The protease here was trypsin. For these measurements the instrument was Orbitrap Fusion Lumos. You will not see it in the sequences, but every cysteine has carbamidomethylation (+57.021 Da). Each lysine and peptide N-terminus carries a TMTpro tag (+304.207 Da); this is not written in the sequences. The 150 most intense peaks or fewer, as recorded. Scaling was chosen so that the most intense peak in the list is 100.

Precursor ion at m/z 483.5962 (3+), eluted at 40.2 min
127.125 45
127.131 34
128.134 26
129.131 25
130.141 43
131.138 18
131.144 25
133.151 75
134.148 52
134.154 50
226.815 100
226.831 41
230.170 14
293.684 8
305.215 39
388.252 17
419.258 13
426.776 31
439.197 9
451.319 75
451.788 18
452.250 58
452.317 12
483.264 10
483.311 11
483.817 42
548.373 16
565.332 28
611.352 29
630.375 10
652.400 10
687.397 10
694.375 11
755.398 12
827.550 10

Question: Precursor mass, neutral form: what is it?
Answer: The expression (m/z − 1.00728) × 3 evaluates to 1447.767 Da.

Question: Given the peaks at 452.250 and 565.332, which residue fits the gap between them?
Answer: A residue mass of 113.084, that of leucine or isoleucine (L/I), matches the observed gap of 113.082.

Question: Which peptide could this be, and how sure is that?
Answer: M[Oxidation]IEGSCK
ID confidence: 0.99
Runners-up: -

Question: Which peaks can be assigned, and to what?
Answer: y1+ (451.319), tag reporter (133.151), b1+ (452.250), tag reporter (134.148), tag reporter (134.154), tag reporter (127.125), tag reporter (130.141), cleaved tag (305.215), tag reporter (127.131), y2+ (611.352), b2+ (565.332), tag reporter (128.134), tag reporter (131.144), tag reporter (129.131), tag reporter (131.138), y4+ (755.398), b3+ (694.375), b4-CH4SO+ (687.397), b3-CH4SO+ (630.375)

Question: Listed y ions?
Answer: y1, y2 and y4.